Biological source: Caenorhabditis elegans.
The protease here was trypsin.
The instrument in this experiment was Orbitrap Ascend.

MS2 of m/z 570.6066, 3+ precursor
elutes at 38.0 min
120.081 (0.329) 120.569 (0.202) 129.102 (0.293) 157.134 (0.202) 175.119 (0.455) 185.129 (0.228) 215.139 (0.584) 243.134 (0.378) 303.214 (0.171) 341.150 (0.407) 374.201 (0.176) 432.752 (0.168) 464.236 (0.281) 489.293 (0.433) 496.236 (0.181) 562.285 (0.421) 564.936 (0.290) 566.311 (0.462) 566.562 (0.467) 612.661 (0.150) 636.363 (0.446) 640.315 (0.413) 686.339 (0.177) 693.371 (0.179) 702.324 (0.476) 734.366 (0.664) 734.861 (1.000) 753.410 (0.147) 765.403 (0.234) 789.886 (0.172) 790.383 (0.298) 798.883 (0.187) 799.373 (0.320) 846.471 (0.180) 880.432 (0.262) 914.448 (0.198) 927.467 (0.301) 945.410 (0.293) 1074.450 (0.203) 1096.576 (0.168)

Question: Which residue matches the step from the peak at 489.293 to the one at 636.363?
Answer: Between the peaks lies a gap of 147.070, matching phenylalanine (F), for which the residue mass is 147.068.

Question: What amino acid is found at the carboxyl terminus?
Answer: It is arginine (R).

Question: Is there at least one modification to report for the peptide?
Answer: None to report.

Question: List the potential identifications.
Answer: MGRIEDQDEFWKR (almost certain)

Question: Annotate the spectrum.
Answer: y1 = 175.119; y2 = 303.214; y3 = 489.293; y4 = 636.363; y5 = 765.403; y6 = 880.432; y12^2+ = 789.886; b6 = 702.324; b8 = 945.410; b9 = 1074.450; y5-H2O^2+ = 374.201; y7-NH3^2+ = 496.236; precursor-NH3^3+ = 564.936; immonium F = 120.081; y12^2+ isotope = 790.383

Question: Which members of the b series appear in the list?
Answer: b6, b8 and b9.

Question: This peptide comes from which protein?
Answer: Condensin complex subunit dpy-26 (dpy-26, G5EGE9), residues 1195 to 1207.

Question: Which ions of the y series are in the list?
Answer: y1, y2, y3, y4, y5, y6 and y12.

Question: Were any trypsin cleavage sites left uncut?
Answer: Uncut after R3 and K12; total 2.